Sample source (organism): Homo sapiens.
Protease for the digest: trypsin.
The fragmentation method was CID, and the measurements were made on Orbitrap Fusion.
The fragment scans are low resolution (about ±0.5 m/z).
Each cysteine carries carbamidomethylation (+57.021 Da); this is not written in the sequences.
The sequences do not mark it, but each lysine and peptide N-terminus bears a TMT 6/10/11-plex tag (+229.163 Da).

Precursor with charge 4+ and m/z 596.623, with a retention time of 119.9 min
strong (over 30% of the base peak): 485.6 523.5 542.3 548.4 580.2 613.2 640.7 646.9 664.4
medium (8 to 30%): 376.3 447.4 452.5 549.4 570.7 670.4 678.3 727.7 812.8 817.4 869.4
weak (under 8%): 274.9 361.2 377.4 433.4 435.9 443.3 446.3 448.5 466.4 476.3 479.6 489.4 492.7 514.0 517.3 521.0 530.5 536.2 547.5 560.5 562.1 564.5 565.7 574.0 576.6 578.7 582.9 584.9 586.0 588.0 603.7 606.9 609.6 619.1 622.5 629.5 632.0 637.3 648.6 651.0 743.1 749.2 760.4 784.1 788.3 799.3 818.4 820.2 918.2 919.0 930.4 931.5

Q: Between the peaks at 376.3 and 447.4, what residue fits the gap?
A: With a residue mass of 71.0, alanine (A) matches the gap of 71.1.

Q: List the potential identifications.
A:
1. YVPVKGDHVIGIVTAK (99%)

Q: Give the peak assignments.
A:
mz,ion
376.3,y1
377.4,y1 M+1
447.4,y2
448.5,y2 M+1
452.5,b8^3+
485.6,b9^3+
523.5,b5^2+ or b10^3+
542.3,b11^3+
548.4,y3
549.4,y3 M+1
580.2,b12^3+
609.6,b7^2+
613.2,b13^3+
678.3,b8^2+
727.7,b9^2+
760.4,y5
784.1,b10^2+
812.8,b11^2+
817.4,y6
818.4,y6 M+1
869.4,b12^2+

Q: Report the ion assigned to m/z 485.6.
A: m/z 485.6 represents b9^3+, namely the first 9 residues (YVPVKGDHV), charge 3+.